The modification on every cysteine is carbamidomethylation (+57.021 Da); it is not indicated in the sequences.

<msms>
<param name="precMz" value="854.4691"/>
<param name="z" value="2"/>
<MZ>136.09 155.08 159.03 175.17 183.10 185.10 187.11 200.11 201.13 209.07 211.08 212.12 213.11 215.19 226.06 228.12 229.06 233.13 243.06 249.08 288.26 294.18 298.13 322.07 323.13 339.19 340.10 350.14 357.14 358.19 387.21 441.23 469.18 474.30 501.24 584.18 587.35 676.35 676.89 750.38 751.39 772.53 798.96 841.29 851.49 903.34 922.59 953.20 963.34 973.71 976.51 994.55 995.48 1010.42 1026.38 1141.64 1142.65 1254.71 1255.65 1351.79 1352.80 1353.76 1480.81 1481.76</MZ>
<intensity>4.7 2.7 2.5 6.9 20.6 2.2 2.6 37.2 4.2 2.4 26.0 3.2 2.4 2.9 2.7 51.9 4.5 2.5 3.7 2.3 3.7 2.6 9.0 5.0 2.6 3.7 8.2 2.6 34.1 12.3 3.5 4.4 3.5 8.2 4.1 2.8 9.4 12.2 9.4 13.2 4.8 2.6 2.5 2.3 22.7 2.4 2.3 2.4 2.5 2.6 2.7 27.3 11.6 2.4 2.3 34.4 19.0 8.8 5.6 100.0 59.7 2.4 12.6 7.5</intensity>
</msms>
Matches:
  NLEPLFE(me)TYLSVLR 90%
Chemical formula: C80H126N18O23
Precursor error: -0.4 ppm
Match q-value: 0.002
Protein: Keratin, type II cytoskeletal 4 (KRT4, P19013)
Location: 183-196
Protein's organism: Homo sapiens
Neutral mass: 1706.924 Da
Peaks accounted for: 175.17 y_1+, 288.26 y_2+, 387.21 y_3+, 474.30 y_4+, 587.35 y_5+, 750.38 y_6+, 851.49 y_7+, 994.55 y_8+, 1141.64 y_9+, 1254.71 y_10+, 1351.79 y_11+, 676.35 y_11++, 1480.81 y_12+, 228.12 b_2+, 357.14 b_3+, 976.51 y_8-H2O+, 211.08 b_2-NH3+, 339.19 b_3-H2O+, 340.10 b_3-NH3+, 200.11 a_2+, 136.09 Imm-Y, 751.39 y_6+ isotope, 995.48 y_8+ isotope, 1142.65 y_9+ isotope, 1255.65 y_10+ isotope, 1352.80 y_11+ isotope, 1481.76 y_12+ isotope

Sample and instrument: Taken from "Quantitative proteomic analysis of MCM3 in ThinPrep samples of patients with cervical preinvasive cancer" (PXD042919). Taxonomy: Homo sapiens. Sample conditions: material: cervical cytology cells (ThinPrep liquid-based sample); method: Orbitrap Fusion Lumos, DDA. Digestion protease: trypsin. The fragment scans are low resolution (about ±0.5 m/z).